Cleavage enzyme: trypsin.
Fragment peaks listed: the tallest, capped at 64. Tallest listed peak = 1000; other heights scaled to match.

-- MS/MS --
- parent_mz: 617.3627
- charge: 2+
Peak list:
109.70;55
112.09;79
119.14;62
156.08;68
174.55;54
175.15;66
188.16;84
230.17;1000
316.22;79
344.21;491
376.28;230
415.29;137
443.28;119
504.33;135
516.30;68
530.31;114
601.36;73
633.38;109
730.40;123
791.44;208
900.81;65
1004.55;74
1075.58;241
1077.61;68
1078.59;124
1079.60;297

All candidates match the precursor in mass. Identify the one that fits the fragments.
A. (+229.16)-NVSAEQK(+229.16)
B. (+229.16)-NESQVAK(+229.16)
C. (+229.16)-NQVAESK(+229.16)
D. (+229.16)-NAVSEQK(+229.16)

Select A ((+229.16)-NVSAEQK(+229.16)).

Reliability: 0.99
Interpreted peaks: 230.17 intact tag; 316.22 a1; 344.21 b1; 376.28 y1; 415.29 a2; 443.28 b2; 504.33 y2; 530.31 b3; 633.38 y3; 730.40 b5; 791.44 y5